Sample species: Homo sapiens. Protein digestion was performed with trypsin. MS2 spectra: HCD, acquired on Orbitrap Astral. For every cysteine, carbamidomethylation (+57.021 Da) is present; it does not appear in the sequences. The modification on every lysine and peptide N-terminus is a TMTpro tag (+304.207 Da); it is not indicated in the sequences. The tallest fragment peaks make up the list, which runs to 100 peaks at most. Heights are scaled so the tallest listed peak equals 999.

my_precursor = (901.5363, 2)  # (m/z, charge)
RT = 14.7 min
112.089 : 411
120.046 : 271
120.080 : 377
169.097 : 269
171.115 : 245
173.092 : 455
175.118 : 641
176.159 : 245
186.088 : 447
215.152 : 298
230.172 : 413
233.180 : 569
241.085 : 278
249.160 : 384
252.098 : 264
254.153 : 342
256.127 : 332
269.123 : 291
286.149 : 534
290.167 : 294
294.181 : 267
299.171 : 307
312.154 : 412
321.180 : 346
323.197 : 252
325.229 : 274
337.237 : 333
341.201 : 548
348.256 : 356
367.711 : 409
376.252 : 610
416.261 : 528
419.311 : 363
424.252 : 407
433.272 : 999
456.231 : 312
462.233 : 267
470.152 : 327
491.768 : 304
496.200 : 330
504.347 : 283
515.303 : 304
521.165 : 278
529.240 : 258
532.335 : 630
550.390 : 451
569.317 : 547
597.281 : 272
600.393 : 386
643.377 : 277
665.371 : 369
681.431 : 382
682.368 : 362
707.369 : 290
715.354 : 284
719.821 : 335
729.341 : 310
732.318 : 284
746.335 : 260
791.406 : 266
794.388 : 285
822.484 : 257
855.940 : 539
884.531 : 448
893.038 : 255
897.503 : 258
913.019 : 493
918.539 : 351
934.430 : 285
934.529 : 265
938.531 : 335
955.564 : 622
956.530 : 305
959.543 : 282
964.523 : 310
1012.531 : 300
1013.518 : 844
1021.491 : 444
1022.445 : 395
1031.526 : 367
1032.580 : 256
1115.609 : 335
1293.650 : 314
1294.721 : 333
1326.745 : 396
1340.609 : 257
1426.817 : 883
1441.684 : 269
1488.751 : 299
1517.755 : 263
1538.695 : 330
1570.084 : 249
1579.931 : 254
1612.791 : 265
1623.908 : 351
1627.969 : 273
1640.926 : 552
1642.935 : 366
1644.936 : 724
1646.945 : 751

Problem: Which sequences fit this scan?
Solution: AGVMALANLLQIQR - near certain

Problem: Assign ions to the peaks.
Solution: 175.118 -> y1, 286.149 -> y2-NH3, 299.171 -> int. LAN, 348.256 -> a1, 376.252 -> b1, 416.261 -> y3, 433.272 -> b2, 504.347 -> a3, 532.335 -> b3, 884.531 -> y7, 918.539 -> b7, 938.531 -> y8-NH3, 955.564 -> y8, 1032.580 -> b8, 1426.817 -> y13

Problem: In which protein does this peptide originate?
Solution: RNA transcription, translation and transport factor protein (RTRAF, Q9Y224), residues 132 to 145.

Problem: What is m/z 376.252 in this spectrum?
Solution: The ion b1 accounts for m/z 376.252: the first residue (A), charge 1+.